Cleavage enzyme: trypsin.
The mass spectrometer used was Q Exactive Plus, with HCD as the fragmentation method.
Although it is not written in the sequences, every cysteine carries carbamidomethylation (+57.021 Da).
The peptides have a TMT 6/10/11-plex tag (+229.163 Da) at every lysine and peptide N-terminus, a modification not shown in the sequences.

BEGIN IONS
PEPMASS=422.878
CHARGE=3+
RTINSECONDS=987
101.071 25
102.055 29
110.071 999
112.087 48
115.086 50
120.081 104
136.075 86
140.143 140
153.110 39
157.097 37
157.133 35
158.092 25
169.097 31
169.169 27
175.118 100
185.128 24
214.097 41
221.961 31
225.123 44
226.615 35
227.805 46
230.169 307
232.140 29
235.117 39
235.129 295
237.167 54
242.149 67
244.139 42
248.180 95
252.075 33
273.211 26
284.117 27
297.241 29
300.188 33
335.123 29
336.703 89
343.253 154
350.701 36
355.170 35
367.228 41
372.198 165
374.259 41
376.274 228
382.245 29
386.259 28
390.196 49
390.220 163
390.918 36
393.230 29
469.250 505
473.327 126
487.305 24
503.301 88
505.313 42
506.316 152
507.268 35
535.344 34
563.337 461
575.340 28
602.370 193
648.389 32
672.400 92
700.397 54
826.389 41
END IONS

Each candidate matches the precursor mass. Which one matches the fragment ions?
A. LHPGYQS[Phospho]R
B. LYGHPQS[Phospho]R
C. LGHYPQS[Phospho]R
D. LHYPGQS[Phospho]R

Answer: B

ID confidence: 0.99
Peak assignments:
- y1 +R, 175.118
- y4 2+ +PQS[Phospho], 284.117
- b1 +L, 343.253
- b2 +Y, 506.316
- b3 +G, 563.337
- b4 +H, 700.397
- b4 2+, 350.701
- y1-NH3, 158.092
- y2-H3PO4, 244.139
- y3-H3PO4, 372.198
- y4-H3PO4, 469.250
- y4-H3PO4 2+, 235.129
- y7-H3PO4, 826.389
- a3, 535.344
- a4, 672.400
- parent-H3PO4 3+, 390.220
- int HP, 235.117
- imm. Q, 101.071
- imm. H, 110.071
- imm. R-NH3, 112.087
- imm. Y, 136.075
- cleaved tag, 230.169